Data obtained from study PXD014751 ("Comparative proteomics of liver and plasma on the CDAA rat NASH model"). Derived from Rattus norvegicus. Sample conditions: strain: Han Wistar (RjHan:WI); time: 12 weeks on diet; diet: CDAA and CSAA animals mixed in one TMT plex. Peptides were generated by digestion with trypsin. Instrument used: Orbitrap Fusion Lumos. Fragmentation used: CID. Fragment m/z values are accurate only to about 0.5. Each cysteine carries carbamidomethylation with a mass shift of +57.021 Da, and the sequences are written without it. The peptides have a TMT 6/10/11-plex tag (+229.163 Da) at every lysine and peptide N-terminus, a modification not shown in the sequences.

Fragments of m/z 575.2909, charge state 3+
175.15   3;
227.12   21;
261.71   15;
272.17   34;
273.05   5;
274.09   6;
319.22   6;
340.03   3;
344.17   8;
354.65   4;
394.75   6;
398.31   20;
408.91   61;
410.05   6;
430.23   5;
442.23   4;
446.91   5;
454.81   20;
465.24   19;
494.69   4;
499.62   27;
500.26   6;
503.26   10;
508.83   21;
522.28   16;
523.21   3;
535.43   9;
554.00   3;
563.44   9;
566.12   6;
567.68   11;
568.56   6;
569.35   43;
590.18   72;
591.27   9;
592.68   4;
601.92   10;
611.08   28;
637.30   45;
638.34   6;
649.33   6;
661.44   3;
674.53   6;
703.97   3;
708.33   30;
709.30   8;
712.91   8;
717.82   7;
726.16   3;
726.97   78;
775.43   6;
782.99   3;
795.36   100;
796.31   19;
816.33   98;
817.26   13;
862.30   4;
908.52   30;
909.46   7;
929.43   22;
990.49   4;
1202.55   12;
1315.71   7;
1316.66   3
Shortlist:
  AECPELSADLHPR (prob. 99%)
Modifications: only the fixed ones; Error: -3.1 ppm; Share of listed intensity explained: 84%; Bonds covered: 10 of 12; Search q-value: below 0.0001; Precursor neutral mass: 1722.851 Da; Residues whose order the peaks leave open: A1-E2, P4-E5
Peaks accounted for: {"y7": 795.36, "b5": 816.33, "b11++": 726.97, "b3": 590.18, "b5++": 408.91, "y5": 637.30, "parent-H2O+++": 569.35, "y2": 272.17, "y6": 708.33, "y8": 908.52, "b7-H2O++": 499.62, "b6": 929.43, "b7++": 508.83, "y8++": 454.81, "y7++": 398.31, "y7 isotope": 796.31, "b6++": 465.24, "y4": 522.28, "y4++": 261.71, "b5 isotope": 817.26, "b9": 1202.55, "y10++": 567.68, "b9++": 601.92, "b8-H2O++": 535.43, "b3 isotope": 591.27, "y6 isotope": 709.30, "y8 isotope": 909.46, "b11-H2O++": 717.82, "b10": 1315.71, "b12++": 775.43, "y5++": 319.22, "b10-H2O++": 649.33, "y5 isotope": 638.34, "b2": 430.23, "y6++": 354.65, "y1": 175.15, "y4 isotope": 523.21, "b10 isotope": 1316.66}